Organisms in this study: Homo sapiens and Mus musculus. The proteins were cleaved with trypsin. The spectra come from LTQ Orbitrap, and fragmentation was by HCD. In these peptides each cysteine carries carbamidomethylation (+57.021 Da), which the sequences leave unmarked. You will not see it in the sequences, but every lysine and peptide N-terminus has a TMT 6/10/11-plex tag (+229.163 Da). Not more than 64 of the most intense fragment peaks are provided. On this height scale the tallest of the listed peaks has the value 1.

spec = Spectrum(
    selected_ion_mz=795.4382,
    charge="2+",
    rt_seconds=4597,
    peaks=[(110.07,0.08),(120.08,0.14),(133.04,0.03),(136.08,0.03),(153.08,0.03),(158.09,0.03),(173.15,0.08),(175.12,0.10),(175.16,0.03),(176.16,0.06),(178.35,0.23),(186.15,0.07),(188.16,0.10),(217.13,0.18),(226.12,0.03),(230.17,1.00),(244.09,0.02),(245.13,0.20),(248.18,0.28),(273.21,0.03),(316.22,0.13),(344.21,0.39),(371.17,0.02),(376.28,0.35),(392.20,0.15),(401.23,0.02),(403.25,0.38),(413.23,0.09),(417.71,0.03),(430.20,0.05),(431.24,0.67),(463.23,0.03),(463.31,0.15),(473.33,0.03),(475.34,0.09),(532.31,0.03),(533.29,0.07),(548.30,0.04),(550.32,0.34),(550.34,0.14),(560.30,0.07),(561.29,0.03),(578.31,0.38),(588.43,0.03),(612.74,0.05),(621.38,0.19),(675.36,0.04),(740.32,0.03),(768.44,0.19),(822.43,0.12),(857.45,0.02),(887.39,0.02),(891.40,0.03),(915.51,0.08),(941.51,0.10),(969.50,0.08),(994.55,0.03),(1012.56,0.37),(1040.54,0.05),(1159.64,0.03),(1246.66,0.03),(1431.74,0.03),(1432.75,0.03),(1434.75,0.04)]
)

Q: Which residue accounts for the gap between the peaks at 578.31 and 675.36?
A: Delta = 97.05; match: proline (P) (residue mass 97.05).

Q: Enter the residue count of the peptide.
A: It has 10 residues.

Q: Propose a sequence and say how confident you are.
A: NSFPFFASSK
Confidence: very strong
Other candidates: none found

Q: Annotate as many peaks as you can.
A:
imm F 120.08
int(FP-CO) 217.13
tag ion 230.17
int(FP) 245.13
a1 316.22
b1 344.21
y1 376.28
int(FPF) 392.20
a2 403.25
b2-H2O 413.23
b2 431.24
int(PFFA) 463.23
y2 463.31
a3 550.32
y3 550.34
b3-H2O 560.30
b3-NH3 561.29
b3 578.31
y4 621.38
b4 675.36
y5 768.44
b5 822.43
y6 915.51
a6 941.51
b6 969.50
y7-H2O 994.55
y7 1012.56
b7 1040.54
y8 1159.64
y9 1246.66

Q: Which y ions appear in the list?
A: y1, y2, y3, y4, y5, y6, y7, y8 and y9.

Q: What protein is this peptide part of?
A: Rapamycin-insensitive companion of mTOR (RICTOR, Q6R327, Homo sapiens), residues 1083 to 1092.

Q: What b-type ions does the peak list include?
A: b1, b2, b3, b4, b5, b6 and b7.

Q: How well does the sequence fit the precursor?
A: Theoretical m/z 795.4400; mass error -2.3 ppm.